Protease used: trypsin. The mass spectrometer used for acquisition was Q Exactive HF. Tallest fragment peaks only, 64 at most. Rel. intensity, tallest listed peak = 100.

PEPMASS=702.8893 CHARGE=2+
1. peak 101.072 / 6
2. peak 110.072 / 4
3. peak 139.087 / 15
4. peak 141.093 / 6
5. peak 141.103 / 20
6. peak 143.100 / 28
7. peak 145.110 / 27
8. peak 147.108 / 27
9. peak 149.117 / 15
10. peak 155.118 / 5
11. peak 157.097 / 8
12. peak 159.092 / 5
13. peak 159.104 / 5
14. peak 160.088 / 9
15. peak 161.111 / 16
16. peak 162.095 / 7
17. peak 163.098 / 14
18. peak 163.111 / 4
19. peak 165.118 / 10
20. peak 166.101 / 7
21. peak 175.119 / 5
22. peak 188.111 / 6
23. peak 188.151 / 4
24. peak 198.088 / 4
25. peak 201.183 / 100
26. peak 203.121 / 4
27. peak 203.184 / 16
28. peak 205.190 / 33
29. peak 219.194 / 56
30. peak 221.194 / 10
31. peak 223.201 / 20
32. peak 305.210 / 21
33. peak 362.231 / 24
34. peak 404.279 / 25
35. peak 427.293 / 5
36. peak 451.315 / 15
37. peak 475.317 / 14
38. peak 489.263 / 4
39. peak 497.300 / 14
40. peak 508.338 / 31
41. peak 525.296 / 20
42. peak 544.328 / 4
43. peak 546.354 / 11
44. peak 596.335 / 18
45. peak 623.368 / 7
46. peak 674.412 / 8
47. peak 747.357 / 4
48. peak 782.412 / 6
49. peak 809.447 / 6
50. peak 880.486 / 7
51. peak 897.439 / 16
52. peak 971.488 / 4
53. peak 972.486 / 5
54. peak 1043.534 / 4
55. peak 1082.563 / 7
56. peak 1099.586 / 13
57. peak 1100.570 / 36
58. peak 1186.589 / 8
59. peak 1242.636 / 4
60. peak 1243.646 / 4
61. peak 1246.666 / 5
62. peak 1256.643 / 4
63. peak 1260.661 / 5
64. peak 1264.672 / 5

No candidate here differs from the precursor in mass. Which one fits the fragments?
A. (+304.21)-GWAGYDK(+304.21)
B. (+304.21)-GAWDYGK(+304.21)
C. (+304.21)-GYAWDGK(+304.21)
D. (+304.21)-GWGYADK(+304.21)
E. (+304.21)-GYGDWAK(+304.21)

Choose C, (+304.21)-GYAWDGK(+304.21).

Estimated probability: 0.99
Peak labels:
mz,ion
451.32,y1
508.34,y2
623.37,y3
809.45,y4
880.49,y5
1043.53,y6
362.23,b1
525.30,b2
596.34,b3
782.41,b4
897.44,b5
497.30,a2
159.09,immonium W
305.21,tag ion